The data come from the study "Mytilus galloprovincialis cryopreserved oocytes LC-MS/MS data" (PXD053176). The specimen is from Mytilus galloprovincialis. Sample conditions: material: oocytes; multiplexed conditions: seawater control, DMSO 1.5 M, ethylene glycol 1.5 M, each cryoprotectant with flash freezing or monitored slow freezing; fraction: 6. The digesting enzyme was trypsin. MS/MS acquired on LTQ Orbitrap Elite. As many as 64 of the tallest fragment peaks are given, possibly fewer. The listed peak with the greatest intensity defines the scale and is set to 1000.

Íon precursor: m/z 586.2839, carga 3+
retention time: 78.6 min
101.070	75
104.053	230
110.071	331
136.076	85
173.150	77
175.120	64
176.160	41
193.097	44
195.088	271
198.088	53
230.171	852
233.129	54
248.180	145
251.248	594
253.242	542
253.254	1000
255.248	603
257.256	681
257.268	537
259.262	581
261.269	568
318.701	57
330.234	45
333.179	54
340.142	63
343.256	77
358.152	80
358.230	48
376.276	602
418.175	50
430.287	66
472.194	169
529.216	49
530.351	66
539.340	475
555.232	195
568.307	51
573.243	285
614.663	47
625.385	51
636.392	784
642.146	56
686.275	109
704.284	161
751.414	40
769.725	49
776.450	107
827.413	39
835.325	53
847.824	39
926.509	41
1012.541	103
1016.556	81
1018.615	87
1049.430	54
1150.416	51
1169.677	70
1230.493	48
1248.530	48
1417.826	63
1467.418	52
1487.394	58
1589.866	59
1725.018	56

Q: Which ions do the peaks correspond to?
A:
y1 +K(tmt) 376.28
y2 +Y 539.34
y3 +P 636.39
y3++ 318.70
b2 +HG 195.09
b3 +Y 358.15
b4 +N 472.19
b5 +T 573.24
b6 +M 704.28
b7 +M 835.33
y5-H2O 776.45
b3-H2O 340.14
b5-H2O 555.23
b6-H2O 686.28
internal-MQGT 418.18
imm Q 101.07
imm M 104.05
imm H 110.07
imm Y 136.08
whole tag 230.17

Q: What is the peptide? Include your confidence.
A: HGYNTMMQGTPYK(tmt) (0.99)

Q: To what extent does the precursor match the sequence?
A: The calculated m/z is 586.2831, so the error is +1.3 ppm.

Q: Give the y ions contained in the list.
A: y1, y2 and y3.